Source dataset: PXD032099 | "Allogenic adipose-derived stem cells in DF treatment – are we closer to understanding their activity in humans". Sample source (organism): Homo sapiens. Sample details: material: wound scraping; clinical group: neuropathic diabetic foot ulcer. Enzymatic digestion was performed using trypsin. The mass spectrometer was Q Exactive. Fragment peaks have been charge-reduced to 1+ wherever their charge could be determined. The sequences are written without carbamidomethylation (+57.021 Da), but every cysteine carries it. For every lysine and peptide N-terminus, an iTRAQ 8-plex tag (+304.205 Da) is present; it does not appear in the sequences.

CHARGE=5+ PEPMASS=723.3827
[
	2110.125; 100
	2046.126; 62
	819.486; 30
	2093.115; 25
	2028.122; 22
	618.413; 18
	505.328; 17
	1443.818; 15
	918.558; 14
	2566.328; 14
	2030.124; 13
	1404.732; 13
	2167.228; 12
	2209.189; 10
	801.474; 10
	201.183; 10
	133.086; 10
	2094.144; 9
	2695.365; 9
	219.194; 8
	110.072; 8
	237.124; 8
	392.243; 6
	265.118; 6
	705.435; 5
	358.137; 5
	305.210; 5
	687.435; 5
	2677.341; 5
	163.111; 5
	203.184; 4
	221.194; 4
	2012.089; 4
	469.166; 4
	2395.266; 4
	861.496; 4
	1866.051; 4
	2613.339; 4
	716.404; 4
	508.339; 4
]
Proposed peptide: SLLSNVEGDNAVP[Oxidation]M[Oxidation]QHNNRPTQPLKGR
ID confidence: very low
Close rivals: SLLSNVEGDNAVPM[Oxidation]QH[Oxidation]NNRPTQPLKGR - very low
Neutral mass: 3611.877 Da
Assigned peaks for the leading candidate:
immonium H	110.072
cleaved tag	305.210
int(GDNA)	358.137
b1	392.243
b2	505.328
b3	618.413
b4-H2O	687.435
b5-H2O	801.474
b5	819.486
y12²⁺	861.496
b6	918.558
b11	1404.732
y15-CH4SO	2046.126
y15-NH3	2093.115
y15	2110.125
y16	2209.189
y20	2566.328
y21-H2O	2677.341
y21	2695.365